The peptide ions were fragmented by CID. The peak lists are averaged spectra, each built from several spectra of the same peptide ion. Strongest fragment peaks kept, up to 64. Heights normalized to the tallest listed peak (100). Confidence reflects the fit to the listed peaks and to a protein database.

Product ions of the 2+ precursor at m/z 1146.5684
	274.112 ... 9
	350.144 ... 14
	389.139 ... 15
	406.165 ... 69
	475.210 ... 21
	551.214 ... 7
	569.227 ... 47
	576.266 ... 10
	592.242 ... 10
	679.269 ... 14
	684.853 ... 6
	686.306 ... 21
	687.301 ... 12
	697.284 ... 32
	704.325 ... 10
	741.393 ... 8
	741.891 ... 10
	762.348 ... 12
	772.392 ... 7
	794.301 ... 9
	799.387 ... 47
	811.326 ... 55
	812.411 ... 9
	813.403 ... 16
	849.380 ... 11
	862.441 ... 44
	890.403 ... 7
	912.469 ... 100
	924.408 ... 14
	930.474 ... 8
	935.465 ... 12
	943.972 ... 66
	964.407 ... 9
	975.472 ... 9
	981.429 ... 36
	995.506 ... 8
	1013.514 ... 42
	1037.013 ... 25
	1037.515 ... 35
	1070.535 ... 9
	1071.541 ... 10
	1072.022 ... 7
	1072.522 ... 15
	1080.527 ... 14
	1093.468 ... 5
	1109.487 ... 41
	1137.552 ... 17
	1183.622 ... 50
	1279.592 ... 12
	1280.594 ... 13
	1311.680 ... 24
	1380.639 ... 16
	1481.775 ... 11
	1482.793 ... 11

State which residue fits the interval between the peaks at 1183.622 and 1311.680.
A gap of 128.058 fits glutamine (Q), residue mass 128.059.

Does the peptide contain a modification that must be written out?
No, nothing to report.

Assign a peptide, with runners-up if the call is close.
VPYDPNLITGIQGLNQYWSN
Confidence: 99%
Next best: none close

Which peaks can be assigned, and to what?
912.469	b8
406.165	y3
811.326	y6
1183.622	b11
569.227	y4
799.387	b7
1013.514	b9
1109.487	y9
981.429	y8
697.284	y5
1311.680	b12
686.306	b6
475.210	b4
1137.552	precursor-H2O^2+
1380.639	y12
389.139	y3-NH3
679.269	y5-H2O
924.408	y7
350.144	int YW
1280.594	y11 13C
1279.592	y11
687.301	b6 13C
1482.793	b14 13C
1481.775	b14
592.242	int NQYW
1071.541	b10 13C
964.407	y8-NH3
1070.535	b10
274.112	int WS
794.301	y6-NH3
995.506	b9-H2O
551.214	y4-H2O

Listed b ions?
b4, b6, b7, b8, b9, b10, b11, b12 and b14.